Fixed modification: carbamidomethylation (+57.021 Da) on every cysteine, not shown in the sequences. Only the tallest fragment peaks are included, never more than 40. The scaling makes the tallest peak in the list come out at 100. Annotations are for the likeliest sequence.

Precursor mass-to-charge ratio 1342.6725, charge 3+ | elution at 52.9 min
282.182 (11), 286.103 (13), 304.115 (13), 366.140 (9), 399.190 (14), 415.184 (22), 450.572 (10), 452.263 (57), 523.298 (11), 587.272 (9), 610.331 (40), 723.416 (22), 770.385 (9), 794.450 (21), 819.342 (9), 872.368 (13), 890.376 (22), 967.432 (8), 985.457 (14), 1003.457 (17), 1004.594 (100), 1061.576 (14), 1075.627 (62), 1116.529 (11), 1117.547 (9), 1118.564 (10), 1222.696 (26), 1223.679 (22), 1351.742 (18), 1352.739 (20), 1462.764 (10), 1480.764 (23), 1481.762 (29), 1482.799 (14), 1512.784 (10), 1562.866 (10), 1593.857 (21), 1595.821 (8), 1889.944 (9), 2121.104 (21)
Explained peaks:
282.182,internal-API
286.103,b(3)-H2O
304.115,b(3)
399.190,b(4)-H2O
415.184,internal-PTTD
452.263,y(4)
523.298,y(5)
610.331,y(6)
723.416,y(7)
794.450,y(8)
819.342,b(8)
872.368,b(9)-H2O
890.376,b(9)
985.457,b(10)-H2O
1003.457,b(10)
1004.594,y(10)
1075.627,y(11)
1116.529,b(11)
1222.696,y(12)
1351.742,y(13)
1352.739,y(13) isotope
1462.764,y(14)-H2O
1480.764,y(14)
1481.762,y(14) isotope
1593.857,y(15)
1595.821,y(30)-NH3++
2121.104,y(20)
Assignment: TDSLTGEDALIDCSLLSNPTTDLLEEFAPIAISAPAHK
Confidence: 90%
Calculated monoisotopic mass: 4024.9827 Da; Mass error: +3.2 ppm; Explained intensity: 82%; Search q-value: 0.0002; Neutral mass: 4024.996 Da

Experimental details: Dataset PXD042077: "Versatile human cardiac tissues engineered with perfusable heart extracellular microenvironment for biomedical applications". Organism(s): Sus scrofa domesticus. Sample conditions: material: decellularized heart extracellular matrix hydrogel. The protease used was trypsin. Setup: Q Exactive HF, HCD.